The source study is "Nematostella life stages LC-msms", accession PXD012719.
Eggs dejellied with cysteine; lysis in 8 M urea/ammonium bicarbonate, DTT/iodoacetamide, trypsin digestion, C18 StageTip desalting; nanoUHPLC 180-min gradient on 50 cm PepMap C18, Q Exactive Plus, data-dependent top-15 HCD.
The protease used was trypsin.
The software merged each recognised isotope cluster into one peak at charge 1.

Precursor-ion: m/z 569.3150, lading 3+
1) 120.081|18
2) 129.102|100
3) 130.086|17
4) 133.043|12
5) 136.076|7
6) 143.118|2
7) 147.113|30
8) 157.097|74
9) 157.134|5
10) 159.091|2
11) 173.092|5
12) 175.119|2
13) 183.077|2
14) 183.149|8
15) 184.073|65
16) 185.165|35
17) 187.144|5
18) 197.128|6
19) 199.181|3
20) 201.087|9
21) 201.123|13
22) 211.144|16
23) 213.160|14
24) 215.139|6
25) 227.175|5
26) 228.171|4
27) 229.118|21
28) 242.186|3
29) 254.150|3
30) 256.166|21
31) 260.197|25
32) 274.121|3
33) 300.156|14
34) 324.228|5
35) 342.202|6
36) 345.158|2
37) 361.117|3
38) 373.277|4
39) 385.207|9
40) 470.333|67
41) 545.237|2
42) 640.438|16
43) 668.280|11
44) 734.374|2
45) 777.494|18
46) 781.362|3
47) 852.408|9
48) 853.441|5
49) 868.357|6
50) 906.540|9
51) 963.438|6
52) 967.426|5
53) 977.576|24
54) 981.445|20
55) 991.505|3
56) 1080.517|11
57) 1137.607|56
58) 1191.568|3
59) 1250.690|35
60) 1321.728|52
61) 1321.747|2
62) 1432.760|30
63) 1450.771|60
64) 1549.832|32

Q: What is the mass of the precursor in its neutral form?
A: 1704.923 Da. Working: subtract the proton mass 1.00728 from the m/z, then multiply by 3.

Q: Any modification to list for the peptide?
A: Yes. Modification entry: carbamylation on the N-terminus and carbamidomethylation on C6.

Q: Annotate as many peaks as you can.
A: y1 147.113, y2 260.197, y3 373.277, y3++ 187.144, y4 470.333, y6 640.438, y7 777.494, y8 906.540, y9 977.576, y10 1137.607, y11 1250.690, y12 1321.728, y13 1450.771, y14 1549.832, b1 157.097, b2 256.166, b3 385.207, y1-NH3 130.086, y2-H2O 242.186, y13-H2O 1432.760, a1 129.102, a2 228.171, EA-CO internal 173.092, EA-H2O internal 183.077, IP-CO internal 183.149, LL-CO internal 199.181, EA internal 201.087, VE-CO internal 201.123, IP internal 211.144, LL internal 227.175, VE internal 229.118, LC(+57.02) internal 274.121, VEA internal 300.156, IPL internal 324.228, ALC(+57.02) internal 345.158, C(+57.02)AE internal 361.117, Imm-C(cam) 133.043

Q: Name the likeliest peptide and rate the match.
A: (+43.01)-LVEALC(+57.02)AEHGIPLLK
Est. probability: 0.85
Alternatives: -